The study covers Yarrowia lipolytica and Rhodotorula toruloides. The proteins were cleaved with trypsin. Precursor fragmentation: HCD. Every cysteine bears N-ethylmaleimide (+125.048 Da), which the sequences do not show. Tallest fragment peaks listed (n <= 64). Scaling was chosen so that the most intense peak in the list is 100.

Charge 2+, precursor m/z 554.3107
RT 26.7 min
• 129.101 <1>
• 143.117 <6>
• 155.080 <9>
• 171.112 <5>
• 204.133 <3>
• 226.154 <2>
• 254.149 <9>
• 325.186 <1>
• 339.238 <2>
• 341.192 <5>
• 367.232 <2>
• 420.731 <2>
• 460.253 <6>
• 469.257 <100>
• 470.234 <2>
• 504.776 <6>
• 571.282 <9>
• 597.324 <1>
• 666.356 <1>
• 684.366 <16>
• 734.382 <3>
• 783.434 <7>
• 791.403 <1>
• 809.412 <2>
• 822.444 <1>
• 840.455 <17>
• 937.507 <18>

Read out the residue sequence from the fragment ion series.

With a charge of 2+, the precursor at m/z 554.3107 amounts to 1106.607 Da as a neutral molecule.

Starting from water plus a proton (19.018), the y series reads from the C-terminus:
y2 204.133: +185.115 = possibly G + K
y3 341.192: +137.059 = H
y4 470.234: +129.042 = E
y5 571.282: +101.048 = T
y6 684.366: +113.084 = L/I
y7 783.434: +99.068 = V
y8 840.455: +57.021 = G
y9 937.507: +97.052 = P
Gap from the last y ion to MH+: 170.11 = possibly A + V, or G + L/I

The b ladder begins at 1.007 (a proton) and is read from the N-terminus:
b2 171.112: +170.105 = possibly A + V, or G + L/I
b4 325.186: +154.074 = possibly G + P

The steps fix {170.105}PGVLTEH{185.115}, where a mass stands for residues that they leave open. Mass does not tell L from I, so L stands for either.

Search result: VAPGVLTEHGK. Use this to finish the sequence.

- VA: calculated 170.106, observed 170.105
- GK: calculated 185.116, observed 185.115
Total: 1106.608 Da calculated, 1106.607 Da from the precursor.

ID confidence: 99%
Peak annotations: y9^2 = 469.26 | y9 = 937.51 | y8 = 840.46 | y6 = 684.37 | y5 = 571.28 | internal PGV = 254.15 | internal PG = 155.08 | y7 = 783.43 | a2 = 143.12 | y10^2 = 504.78 | y9-H2O^2 = 460.25 | y3 = 341.19 | b2 = 171.11 | y2 = 204.13 | internal PGVL = 367.23 | y4 = 470.23 | y8^2 = 420.73 | b4 = 325.19 | y6-H2O = 666.36 | y8-H2O = 822.44 | y1-H2O = 129.10 | internal PGVLTE = 597.32